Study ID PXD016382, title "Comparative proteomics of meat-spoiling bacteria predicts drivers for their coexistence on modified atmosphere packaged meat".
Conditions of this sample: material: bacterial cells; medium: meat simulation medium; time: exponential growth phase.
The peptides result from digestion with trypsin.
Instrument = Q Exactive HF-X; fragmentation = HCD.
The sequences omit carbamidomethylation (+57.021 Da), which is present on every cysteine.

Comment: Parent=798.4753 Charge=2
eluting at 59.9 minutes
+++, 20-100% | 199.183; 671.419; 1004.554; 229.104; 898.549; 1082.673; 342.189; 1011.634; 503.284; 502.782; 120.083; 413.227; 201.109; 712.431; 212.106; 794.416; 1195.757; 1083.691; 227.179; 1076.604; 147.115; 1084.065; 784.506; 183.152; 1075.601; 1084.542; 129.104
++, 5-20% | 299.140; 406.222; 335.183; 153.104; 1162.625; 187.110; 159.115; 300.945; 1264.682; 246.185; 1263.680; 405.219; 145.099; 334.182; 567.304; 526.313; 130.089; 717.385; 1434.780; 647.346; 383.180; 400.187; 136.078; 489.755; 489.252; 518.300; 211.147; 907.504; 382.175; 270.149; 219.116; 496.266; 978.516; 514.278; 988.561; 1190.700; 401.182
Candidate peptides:
  TAPMLALNLPNTLVK	99%
Modified residues: none | Molecular formula: C72H126N18O20S | Explained intensity: 36% | Bond coverage: 10 of 14 | Measured neutral mass: 1594.936 Da
Marked peaks:
mz,ion
129.104,y1-18
130.089,y1-17
145.099,a2
147.115,y1
246.185,y2
270.149,b3
342.189,internal PML
383.180,b4-18
413.227,internal APML
496.266,b5-18
514.278,b5
526.313,internal PMLAL
567.304,b6-18
671.419,y6
712.431,y13^2+
784.506,y7
898.549,y8
1011.634,y9
1082.673,y10
1195.757,y11